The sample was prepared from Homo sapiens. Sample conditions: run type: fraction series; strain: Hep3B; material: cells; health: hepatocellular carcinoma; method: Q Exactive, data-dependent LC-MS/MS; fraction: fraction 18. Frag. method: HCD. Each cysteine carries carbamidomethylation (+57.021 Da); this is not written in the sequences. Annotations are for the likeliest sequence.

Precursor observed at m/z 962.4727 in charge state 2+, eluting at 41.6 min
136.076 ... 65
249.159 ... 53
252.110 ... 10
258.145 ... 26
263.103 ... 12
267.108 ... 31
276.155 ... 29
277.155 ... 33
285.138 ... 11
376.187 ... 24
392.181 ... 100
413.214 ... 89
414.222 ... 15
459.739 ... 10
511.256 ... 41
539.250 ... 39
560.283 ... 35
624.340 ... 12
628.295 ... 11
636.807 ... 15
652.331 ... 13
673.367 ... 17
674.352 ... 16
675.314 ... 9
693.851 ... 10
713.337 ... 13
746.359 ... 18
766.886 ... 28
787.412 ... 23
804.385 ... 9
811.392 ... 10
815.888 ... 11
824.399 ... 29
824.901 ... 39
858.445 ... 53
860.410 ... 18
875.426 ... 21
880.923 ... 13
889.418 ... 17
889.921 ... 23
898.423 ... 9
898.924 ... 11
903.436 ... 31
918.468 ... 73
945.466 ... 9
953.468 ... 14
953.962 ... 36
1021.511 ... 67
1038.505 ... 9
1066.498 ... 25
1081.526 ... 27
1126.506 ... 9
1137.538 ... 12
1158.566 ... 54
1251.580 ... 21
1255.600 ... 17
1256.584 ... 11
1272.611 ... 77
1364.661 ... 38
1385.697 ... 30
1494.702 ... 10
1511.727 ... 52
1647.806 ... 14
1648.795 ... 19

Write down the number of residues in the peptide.
A total of 15 residues.

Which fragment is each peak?
imm(Y) 136.076
a2 249.159
int. NH 252.110
y2-18 258.145
int. DF 263.103
int. HE 267.108
y2 276.155
b2 277.155
int. LDF 376.187
b3 392.181
y3 413.214
y8(2+) 511.256
b4 539.250
y4 560.283
a5 624.340
y10-17(2+) 628.295
y10(2+) 636.807
b5 652.331
y5 673.367
y12(2+) 766.886
y6 787.412
b13-18(2+) 815.888
y13(2+) 824.399
b13(2+) 824.901
y7 858.445
b14(2+) 889.418
b14(2+) isotope 889.921
b7 903.436
precursor-18(2+) 953.468
precursor-17(2+) 953.962
y8 1021.511
a8 1038.505
b8 1066.498
b9 1137.538
y9 1158.566
b10 1251.580
y10 1272.611
b11 1364.661
y11 1385.697
b12-17 1494.702
b12 1511.727
b13 1648.795

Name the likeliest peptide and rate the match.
{"YLDFINHYANLFHEK": "99%"}